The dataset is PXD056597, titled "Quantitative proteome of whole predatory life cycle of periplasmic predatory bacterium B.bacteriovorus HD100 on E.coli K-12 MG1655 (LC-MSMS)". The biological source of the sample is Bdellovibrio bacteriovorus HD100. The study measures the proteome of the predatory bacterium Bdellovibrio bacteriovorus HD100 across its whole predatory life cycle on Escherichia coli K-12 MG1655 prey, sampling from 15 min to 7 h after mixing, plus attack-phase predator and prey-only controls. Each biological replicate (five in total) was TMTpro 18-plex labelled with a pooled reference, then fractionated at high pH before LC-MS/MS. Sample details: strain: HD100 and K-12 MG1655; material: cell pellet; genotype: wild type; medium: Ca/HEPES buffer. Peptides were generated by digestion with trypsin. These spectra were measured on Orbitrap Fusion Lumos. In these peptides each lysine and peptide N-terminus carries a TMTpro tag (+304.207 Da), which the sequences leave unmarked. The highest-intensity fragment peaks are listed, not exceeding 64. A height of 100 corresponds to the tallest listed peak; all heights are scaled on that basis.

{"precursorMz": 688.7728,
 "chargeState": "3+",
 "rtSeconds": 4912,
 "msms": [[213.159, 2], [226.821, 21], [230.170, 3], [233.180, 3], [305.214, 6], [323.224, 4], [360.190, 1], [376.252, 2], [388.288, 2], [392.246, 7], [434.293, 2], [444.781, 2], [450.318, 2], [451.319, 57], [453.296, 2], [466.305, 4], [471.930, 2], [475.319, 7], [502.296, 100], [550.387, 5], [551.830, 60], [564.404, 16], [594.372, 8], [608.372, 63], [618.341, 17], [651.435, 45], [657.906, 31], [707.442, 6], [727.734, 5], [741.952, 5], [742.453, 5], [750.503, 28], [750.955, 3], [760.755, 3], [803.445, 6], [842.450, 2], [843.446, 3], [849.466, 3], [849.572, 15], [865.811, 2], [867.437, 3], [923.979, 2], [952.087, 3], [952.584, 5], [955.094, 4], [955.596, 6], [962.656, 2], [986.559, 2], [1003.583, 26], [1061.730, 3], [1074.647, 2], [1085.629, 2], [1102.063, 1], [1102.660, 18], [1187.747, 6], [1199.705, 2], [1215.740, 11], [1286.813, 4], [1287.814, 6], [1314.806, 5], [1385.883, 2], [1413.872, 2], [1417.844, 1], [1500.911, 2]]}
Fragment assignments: 213.159 is VI internal, 305.214 is tag ion, 434.293 is y1-NH3, 444.781 is b6^2, 451.319 is y1, 502.296 is b7^2, 551.830 is b8^2, 564.404 is y2, 608.372 is b9^2, 651.435 is y3, 657.906 is b10^2, 707.442 is b11^2, 741.952 is b12-H2O^2, 742.453 is b12-H2O^2 13C, 750.503 is y4, 750.955 is b12^2, 849.572 is y5, 962.656 is y6, 986.559 is b7-NH3, 1003.583 is b7, 1061.730 is y7, 1085.629 is b8-NH3, 1102.660 is b8, 1187.747 is a9, 1215.740 is b9, 1286.813 is a10, 1287.814 is a10 13C, 1314.806 is b10, 1385.883 is a11, 1413.872 is b11, 1500.911 is b12
Likeliest peptide: RVASIGDVIVVSIK
Probability: 99%
Calculated monoisotopic mass: 2063.2964 Da
Error: +0.1 ppm
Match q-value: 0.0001
Organism: Bdellovibrio bacteriovorus
Residues the ladder does not order: R1-G6